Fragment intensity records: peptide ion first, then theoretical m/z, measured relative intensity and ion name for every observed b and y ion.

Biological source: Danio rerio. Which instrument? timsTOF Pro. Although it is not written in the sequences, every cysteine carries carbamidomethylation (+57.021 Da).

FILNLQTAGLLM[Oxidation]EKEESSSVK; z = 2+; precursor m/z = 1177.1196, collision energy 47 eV
- 958.536 (999) "b9";
- 729.429 (778) "b6";
- 1169.535 (752) "y10";
- 1282.620 (681) "y11";
- 830.477 (451) "b7";
- 1624.810 (416) "y15";
- 1395.704 (195) "y12";
- 1184.704 (177) "b11";
- 1022.500 (88) "y9";
- 1071.620 (80) "b10"

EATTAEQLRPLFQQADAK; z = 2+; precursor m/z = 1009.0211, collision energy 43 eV
- 1000.506 (999) "b9";
- 532.273 (954) "y5";
- 404.214 (802) "y4";
- 1017.536 (545) "y9";
- 333.177 (530) "y3";
- 807.400 (197) "y7";
- 731.321 (182) "b7";
- 660.331 (166) "y6";
- 844.405 (166) "b8";
- 1173.637 (166) "y10";
- 1414.780 (136) "y12"

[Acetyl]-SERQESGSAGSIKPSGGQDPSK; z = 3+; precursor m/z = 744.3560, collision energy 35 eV
- 331.198 (999) "y3";
- 500.757 (638) "y10(2+)";
- 559.739 (580) "b11(2+)";
- 672.295 (552) "b5";
- 436.709 (542) "y9(2+)";
- 516.223 (542) "b10(2+)";
- 600.815 (533) "y12(2+)";
- 893.422 (514) "b18(2+)";
- 557.299 (447) "y11(2+)";
- 844.908 (447) "y18(2+)";
- 452.194 (428) "b8(2+)";
- 415.194 (380) "b3";
- 728.855 (380) "b14(2+)";
- 1000.506 (380) "y10";
- 950.935 (371) "b19(2+)";
- 680.329 (361) "b13(2+)";
- 543.252 (352) "b4";
- 664.844 (352) "y14(2+)";
- 708.360 (352) "y15(2+)";
- 1118.471 (342) "b11";
- 872.411 (333) "y9";
- 688.326 (304) "y7";
- 1031.439 (257) "b10";
- 446.225 (228) "y4";
- 1042.978 (228) "b21(2+)";
- 903.380 (219) "b8";
- 1231.555 (200) "b12";
- 974.417 (181) "b9";
- 780.387 (114) "y17(2+)";
- 816.348 (114) "b7";
- 759.327 (95) "b6";
- 380.167 (86) "b6(2+)";
- 775.358 (86) "y8"

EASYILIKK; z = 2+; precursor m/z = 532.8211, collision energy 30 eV
- 501.376 (999) "y4";
- 388.292 (623) "y3";
- 614.460 (524) "y5";
- 677.350 (400) "b6";
- 864.555 (381) "y7";
- 777.523 (366) "y6";
- 275.208 (247) "y2";
- 935.592 (183) "y8";
- 564.266 (124) "b5";
- 790.435 (104) "b7";
- 918.529 (64) "b8";
- 451.182 (54) "b4"

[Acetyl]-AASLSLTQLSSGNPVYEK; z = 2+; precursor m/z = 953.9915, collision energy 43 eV
- 385.208 (999) "b4";
- 635.340 (772) "y5";
- 686.372 (764) "b7";
- 980.468 (583) "y9";
- 472.240 (560) "b5";
- 272.124 (522) "b3";
- 1014.547 (431) "b10";
- 585.324 (424) "b6";
- 893.436 (416) "y8";
- 749.383 (394) "y6";
- 927.515 (394) "b9";
- 439.219 (379) "y3";
- 806.404 (363) "y7";
- 1221.611 (348) "y11";
- 276.155 (325) "y2";
- 1093.552 (295) "y10";
- 814.430 (288) "b8";
- 1522.775 (204) "y14";
- 538.287 (159) "y4";
- 1322.659 (106) "y12"

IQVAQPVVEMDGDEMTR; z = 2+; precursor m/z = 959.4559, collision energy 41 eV
- 540.314 (999) "b5";
- 341.218 (658) "b3";
- 412.255 (619) "b4";
- 708.298 (594) "y6";
- 823.325 (594) "y7";
- 964.546 (557) "b9";
- 536.250 (519) "y4";
- 407.207 (493) "y3";
- 1577.693 (493) "y14";
- 242.150 (455) "b2";
- 1095.587 (443) "b10";
- 736.435 (392) "b7";
- 954.366 (354) "y8";
- 1378.598 (291) "y12";
- 1182.477 (278) "y10";
- 637.367 (266) "b6";
- 1083.408 (126) "y9";
- 1506.656 (126) "y13";
- 835.504 (114) "b8";
- 1267.635 (114) "b12";
- 1382.662 (114) "b13"

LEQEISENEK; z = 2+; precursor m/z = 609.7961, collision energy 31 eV
- 606.273 (999) "y5";
- 276.155 (343) "y2";
- 613.319 (343) "b5";
- 500.235 (328) "b4";
- 519.241 (226) "y4";
- 243.134 (219) "b2";
- 1105.501 (180) "y9";
- 719.357 (172) "y6";
- 371.193 (164) "b3";
- 390.198 (164) "y3";
- 976.458 (148) "y8";
- 848.400 (86) "y7"

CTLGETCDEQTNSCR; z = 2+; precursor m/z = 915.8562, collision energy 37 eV
- 662.281 (999) "b6";
- 422.182 (682) "y3";
- 432.191 (666) "b4";
- 561.234 (649) "b5";
- 375.170 (633) "b3";
- 1456.543 (549) "y12";
- 536.225 (433) "y4";
- 1169.431 (366) "y9";
- 1270.479 (333) "y10";
- 1399.521 (183) "y11"

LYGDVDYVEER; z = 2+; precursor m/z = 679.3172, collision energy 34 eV
- 810.363 (999) "y6";
- 532.273 (663) "y4";
- 1081.480 (542) "y9";
- 695.336 (534) "y5";
- 909.431 (465) "y7";
- 277.155 (456) "b2";
- 663.298 (431) "b6";
- 433.204 (413) "y3";
- 1024.458 (405) "y8";
- 1244.543 (396) "y10";
- 449.203 (388) "b4";
- 304.162 (370) "y2";
- 548.271 (301) "b5";
- 334.176 (233) "b3"

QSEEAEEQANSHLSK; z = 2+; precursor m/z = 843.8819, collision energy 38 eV
- 756.400 (999) "y7";
- 571.320 (821) "y5";
- 484.288 (721) "y4";
- 234.145 (710) "y2";
- 674.263 (633) "b6";
- 685.363 (599) "y6";
- 345.140 (555) "b3";
- 545.220 (544) "b5";
- 347.229 (433) "y3";
- 1013.501 (411) "y9";
- 474.183 (400) "b4";
- 1471.666 (389) "y13";
- 884.458 (289) "y8";
- 1142.544 (278) "y10";
- 1213.581 (278) "y11";
- 1203.476 (211) "b11";
- 803.305 (155) "b7";
- 1002.401 (122) "b9"

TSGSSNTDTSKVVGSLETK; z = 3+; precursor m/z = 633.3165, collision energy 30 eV
- 855.431 (999) "y17(2+)";
- 783.404 (550) "y15(2+)";
- 574.830 (533) "y11(2+)";
- 248.160 (508) "y2";
- 524.306 (483) "y10(2+)";
- 534.215 (474) "b6";
- 583.270 (474) "b12(2+)";
- 898.947 (474) "y18(2+)";
- 533.736 (432) "b11(2+)";
- 682.867 (398) "y13(2+)";
- 750.290 (390) "b8";
- 1047.604 (372) "y10";
- 480.790 (356) "y9(2+)";
- 634.341 (313) "y6";
- 733.409 (313) "y7";
- 826.921 (288) "y16(2+)";
- 333.140 (279) "b4";
- 739.888 (254) "y14(2+)";
- 632.343 (245) "y12(2+)";
- 960.572 (245) "y9";
- 377.203 (237) "y3";
- 367.208 (169) "y7(2+)";
- 577.319 (161) "y5";
- 832.477 (161) "y8";
- 490.287 (93) "y4";
- 1364.727 (85) "y13";
- 635.263 (76) "b7";
- 1264.602 (76) "b13"